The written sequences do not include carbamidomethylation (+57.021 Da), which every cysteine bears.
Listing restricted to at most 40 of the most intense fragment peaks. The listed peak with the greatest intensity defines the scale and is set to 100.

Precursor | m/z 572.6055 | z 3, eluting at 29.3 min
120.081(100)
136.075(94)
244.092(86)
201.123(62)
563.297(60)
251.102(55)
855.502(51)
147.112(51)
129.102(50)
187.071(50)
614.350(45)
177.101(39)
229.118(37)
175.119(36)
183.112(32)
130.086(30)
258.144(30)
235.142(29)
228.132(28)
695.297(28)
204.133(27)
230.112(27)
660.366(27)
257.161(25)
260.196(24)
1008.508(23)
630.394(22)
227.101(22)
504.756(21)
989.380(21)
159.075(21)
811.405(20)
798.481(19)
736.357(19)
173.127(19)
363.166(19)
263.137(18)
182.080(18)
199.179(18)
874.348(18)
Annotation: 147.112 -> y1 +K; 614.350 -> y5; 1008.508 -> y8 +HEQ; 504.756 -> y8^2; 229.118 -> b2 +LD; 129.102 -> y1-18; 130.086 -> y1-17; 257.161 -> y2-18; 258.144 -> y2-17; 201.123 -> a2; 120.081 -> imm. F
Assignment: LDTCAFHEQPELQK
Probability: 90%
Chemical formula: C74H114N20O25S
Theoretical neutral mass: 1714.7985 Da
Mass error: -2.2 ppm
Backbone bonds with an ion: 4 of 13
Precursor neutral mass: 1714.795 Da
Termini: one end was not made by the enzyme

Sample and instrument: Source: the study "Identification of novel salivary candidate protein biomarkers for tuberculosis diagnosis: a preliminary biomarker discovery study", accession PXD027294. Derived from Homo sapiens. Conditions of this sample: material: saliva. Enzyme used for proteolysis: trypsin. Instrument = Q Exactive; fragmentation = HCD.